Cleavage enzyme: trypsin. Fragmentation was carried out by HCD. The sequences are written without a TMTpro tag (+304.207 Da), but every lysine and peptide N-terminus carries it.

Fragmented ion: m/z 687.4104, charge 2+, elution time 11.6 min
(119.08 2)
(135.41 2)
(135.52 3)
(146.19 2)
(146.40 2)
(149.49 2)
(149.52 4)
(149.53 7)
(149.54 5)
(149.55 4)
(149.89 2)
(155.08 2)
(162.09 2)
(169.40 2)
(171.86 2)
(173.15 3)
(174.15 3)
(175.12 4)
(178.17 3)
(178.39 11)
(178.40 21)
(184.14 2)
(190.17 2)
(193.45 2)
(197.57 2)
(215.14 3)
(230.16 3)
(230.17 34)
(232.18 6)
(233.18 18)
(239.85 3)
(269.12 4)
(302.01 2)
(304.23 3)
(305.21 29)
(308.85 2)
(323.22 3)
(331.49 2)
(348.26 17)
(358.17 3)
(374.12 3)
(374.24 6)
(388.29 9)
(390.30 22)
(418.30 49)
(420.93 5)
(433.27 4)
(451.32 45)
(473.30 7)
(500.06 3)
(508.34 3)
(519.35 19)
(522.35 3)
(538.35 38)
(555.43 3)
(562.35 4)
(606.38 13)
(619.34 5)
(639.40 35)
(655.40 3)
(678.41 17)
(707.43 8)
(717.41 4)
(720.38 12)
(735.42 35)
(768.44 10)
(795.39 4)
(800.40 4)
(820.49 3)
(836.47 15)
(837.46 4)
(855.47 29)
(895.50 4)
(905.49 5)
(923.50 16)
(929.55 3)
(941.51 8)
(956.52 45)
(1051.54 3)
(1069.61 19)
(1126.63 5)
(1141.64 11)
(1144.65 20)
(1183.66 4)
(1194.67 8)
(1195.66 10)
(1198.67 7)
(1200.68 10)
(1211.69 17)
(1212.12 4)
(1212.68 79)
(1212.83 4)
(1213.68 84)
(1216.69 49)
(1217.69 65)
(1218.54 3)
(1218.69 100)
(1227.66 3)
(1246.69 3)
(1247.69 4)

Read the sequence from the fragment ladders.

With m/z 687.4104 and charge 2+, the precursor has a neutral mass of 1372.806 Da.

y fragments, read from the C-terminus, starting with one water and one proton (19.018):
y1 451.32: +432.30 = K(+304.21)
y2 538.35: +87.03 = S
y3 639.40: +101.05 = T
y4 768.44: +129.04 = E
y5 855.47: +87.03 = S
y6 956.52: +101.05 = T
Whole peptide (MH+) minus the last y ion: 417.29 = L/I with the terminal +304.21

b series, read from the N-terminus, starting from a proton (1.007):
b1 418.30: +417.29 = L/I with the terminal +304.21
b2 519.35: +101.05 = T
b3 606.38: +87.03 = S
b4 735.42: +129.04 = E
b5 836.47: +101.05 = T
b6 923.50: +87.03 = S
Delta mass, final b ion to full peptide (MH+ minus water): 432.30 = K(+304.21)

The peptide that matches is LTSETSK, with a calculated mass of 1372.806 Da. These steps cannot tell L from I.

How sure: confident
Annotated peaks:
  451.32 y1
  538.35 y2
  639.40 y3
  768.44 y4
  855.47 y5
  956.52 y6
  418.30 b1
  519.35 b2
  606.38 b3
  735.42 b4
  836.47 b5
  923.50 b6
  837.46 y5-H2O
  717.41 b4-H2O
  905.49 b6-H2O
  390.30 a1
  707.43 a4
  895.50 a6
  678.41 precursor-H2O^2
  305.21 tag ion